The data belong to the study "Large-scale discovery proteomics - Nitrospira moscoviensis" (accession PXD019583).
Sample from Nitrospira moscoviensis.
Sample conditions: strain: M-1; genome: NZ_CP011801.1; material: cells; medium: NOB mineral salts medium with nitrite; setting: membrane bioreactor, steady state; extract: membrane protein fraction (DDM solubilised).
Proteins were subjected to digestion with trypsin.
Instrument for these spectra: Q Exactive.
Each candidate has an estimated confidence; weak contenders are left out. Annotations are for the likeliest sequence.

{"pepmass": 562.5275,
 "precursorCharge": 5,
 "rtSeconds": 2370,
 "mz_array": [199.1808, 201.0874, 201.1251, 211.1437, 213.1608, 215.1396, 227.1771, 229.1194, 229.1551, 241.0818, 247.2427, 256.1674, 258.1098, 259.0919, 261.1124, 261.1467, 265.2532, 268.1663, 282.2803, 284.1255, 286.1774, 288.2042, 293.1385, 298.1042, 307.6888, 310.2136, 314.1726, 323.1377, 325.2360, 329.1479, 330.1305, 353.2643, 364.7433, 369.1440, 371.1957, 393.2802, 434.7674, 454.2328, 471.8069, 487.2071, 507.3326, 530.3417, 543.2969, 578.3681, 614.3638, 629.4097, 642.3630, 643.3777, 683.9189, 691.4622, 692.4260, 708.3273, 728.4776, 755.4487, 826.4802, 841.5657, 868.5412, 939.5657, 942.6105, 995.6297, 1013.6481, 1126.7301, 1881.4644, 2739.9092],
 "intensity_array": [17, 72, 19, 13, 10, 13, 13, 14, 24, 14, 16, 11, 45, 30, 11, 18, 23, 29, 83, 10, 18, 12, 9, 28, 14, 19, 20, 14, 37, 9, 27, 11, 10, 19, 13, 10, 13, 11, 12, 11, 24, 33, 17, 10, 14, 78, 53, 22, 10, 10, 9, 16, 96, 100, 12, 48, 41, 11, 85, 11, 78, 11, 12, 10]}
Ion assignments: 288.2042 [y2 +LR], 530.3417 [y4 +NK], 629.4097 [y5 +V], 728.4776 [y6 +V], 364.7433 [y6++], 841.5657 [y7 +L], 942.6105 [y8 +T], 471.8069 [y8++], 1013.6481 [y9 +A], 507.3326 [y9++], 1126.7301 [y10 +L], 692.4260 [y13++ +GEA], 543.2969 [b5], 642.3630 [b6 +V], 755.4487 [b7 +I], 868.5412 [b8 +I], 434.7674 [b8++], 939.5657 [b9 +A], 995.6297 [y9-H2O], 578.3681 [b6-CH4SO], 199.1808 [internal II-CO], 201.0874 [internal AE], 201.1251 [internal EV-CO], 211.1437 [internal PL], 213.1608 [internal LV], 215.1396 [internal TL], 227.1771 [internal II], 229.1194 [internal EV], 241.0818 [internal EE-H2O], 256.1674 [internal ALA], 258.1098 [internal GEA], 259.0919 [internal EE], 268.1663 [internal LAT-H2O], 286.1774 [internal LAT], 310.2136 [internal PLV], 314.1726 [internal IAE], 330.1305 [internal AEE], 371.1957 [internal GEAL], 487.2071 [internal EEVE]
Assignment: M(+15.99)GKPLVIIAEEVEGEALATLVVNKLR
Confidence: firm
Calculated mass: 2807.5831 Da; Cleavages seen: 14 of 25; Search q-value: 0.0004; Observed mass: 2807.601 Da